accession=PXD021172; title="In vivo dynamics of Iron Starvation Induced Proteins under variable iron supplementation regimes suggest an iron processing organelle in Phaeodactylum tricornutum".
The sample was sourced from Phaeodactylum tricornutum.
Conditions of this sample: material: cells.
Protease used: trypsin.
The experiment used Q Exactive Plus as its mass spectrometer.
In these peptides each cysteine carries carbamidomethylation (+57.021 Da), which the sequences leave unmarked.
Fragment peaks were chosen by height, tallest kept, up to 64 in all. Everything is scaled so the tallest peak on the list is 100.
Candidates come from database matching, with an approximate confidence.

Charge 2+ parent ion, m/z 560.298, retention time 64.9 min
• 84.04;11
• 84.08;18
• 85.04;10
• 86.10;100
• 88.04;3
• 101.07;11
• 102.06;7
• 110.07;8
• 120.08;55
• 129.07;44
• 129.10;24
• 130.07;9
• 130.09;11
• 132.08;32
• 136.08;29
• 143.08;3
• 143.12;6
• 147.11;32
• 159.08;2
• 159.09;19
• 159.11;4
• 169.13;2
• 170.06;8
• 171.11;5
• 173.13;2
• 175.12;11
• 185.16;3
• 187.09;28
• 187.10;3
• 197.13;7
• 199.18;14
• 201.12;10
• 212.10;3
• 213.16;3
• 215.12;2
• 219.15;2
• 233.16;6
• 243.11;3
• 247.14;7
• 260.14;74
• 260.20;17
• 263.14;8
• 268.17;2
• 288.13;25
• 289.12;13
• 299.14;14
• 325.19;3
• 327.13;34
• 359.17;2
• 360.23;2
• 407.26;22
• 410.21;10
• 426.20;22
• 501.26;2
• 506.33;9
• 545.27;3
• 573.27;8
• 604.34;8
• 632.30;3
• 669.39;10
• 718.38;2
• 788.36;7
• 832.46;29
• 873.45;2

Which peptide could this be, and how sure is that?
TWYYVFLK (very strong, 99%)

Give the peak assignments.
- 147.11: y1
- 260.20: y2
- 407.26: y3
- 506.33: y4
- 669.39: y5
- 832.46: y6
- 288.13: b2
- 129.10: y1-H2O
- 130.09: y1-NH3
- 501.26: y7-NH3++
- 260.14: a2
- 219.15: internal VF-CO
- 247.14: internal VF
- 263.14: internal YV
- 299.14: internal YY-CO
- 327.13: internal YY
- 360.23: internal VFL
- 410.21: internal YVF
- 426.20: internal YYV
- 573.27: internal YYVF
- 84.08: imm(K-NH3)
- 86.10: imm(L/I)
- 120.08: imm(F)
- 136.08: imm(Y)
- 159.09: imm(W)

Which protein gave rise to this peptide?
Magnesium-protoporphyrin IX methyltransferase C-terminal domain-containing protein (PTTT1_LOCUS48475, A0A8J9X7X2), residues 196 to 203.

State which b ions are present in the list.
b2.

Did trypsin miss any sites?
Zero.